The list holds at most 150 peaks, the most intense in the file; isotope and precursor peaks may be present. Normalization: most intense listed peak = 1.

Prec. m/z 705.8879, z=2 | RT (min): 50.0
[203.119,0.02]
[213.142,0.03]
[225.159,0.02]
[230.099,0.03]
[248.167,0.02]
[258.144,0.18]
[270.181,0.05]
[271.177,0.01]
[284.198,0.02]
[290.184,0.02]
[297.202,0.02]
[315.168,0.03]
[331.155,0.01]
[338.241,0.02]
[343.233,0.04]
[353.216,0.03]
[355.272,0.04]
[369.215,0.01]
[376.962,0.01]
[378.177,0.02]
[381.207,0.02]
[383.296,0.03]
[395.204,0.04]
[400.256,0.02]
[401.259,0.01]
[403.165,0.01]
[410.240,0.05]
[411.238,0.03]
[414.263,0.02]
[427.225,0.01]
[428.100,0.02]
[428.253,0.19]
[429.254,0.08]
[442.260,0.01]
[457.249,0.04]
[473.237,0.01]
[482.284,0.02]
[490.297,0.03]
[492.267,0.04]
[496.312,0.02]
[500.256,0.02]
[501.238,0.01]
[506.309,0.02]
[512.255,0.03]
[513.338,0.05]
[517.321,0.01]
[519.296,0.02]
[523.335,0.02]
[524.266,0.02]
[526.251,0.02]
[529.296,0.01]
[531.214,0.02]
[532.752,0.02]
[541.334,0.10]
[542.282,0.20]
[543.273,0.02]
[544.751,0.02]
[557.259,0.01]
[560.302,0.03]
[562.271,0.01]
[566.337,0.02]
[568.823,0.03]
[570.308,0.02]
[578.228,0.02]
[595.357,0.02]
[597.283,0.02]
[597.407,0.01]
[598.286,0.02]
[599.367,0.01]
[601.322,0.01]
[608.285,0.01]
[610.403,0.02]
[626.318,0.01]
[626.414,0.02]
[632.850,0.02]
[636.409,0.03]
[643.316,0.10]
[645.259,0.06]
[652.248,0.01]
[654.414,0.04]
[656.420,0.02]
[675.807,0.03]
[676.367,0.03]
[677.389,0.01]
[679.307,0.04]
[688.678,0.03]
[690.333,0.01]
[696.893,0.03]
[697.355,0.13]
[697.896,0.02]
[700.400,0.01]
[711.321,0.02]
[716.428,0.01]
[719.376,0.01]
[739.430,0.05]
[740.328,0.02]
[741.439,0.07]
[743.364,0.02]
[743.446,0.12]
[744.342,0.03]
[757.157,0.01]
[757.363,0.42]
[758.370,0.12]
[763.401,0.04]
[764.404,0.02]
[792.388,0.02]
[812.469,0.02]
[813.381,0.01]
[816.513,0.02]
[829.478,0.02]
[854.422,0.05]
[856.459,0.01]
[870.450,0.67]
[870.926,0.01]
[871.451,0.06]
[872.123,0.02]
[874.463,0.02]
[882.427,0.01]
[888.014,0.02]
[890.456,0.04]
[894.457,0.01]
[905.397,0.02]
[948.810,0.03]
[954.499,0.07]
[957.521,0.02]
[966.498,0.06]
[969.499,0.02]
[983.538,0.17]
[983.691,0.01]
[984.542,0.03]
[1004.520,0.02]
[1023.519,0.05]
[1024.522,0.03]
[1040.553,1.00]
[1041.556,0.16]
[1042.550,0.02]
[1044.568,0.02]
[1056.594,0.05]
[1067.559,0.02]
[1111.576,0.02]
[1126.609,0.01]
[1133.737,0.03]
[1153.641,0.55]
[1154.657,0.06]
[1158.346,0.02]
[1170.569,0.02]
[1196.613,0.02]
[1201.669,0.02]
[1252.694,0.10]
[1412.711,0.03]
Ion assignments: 1040.553 y9, 870.450 y7, 1153.641 y10, 757.363 y6, 542.282 y4, 428.253 b5, 258.144 b3, 983.538 y8, 1041.556 y9 isotope, 758.370 y6 isotope, 541.334 b6, 643.316 y5, 1252.694 y11, 429.254 b5 isotope, 966.498 y8-NH3, 871.451 y7 isotope, 410.240 b5-H2O, 1056.594 b11-NH3, 513.338 a6, 1023.519 y9-NH3, 270.181 int(VIG), 395.204 y3, 654.414 b7, 492.267 y8++, 984.542 y8 isotope, 636.409 b7-H2O, 353.216 b4-H2O, 1024.522 y9-NH3 isotope, 696.893 precursor-H2O++, 1042.550 y9 2nd isotope, 378.177 y3-NH3, 400.256 a5, 284.198 int(AVI), 740.328 y6-NH3
Likeliest peptide: SAVIGILNTFGYR
ID confidence: near certain
Precursor mass error: -3.9 ppm
Explained intensity: 63%
Backbone bonds with an ion: 9 of 12
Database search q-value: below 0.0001
Observed mass: 1409.761 Da

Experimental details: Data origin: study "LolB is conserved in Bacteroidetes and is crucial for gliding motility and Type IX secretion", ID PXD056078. The sample was obtained from Flavobacterium johnsoniae. Digestion of the proteins employed trypsin. These spectra were measured on timsTOF Pro.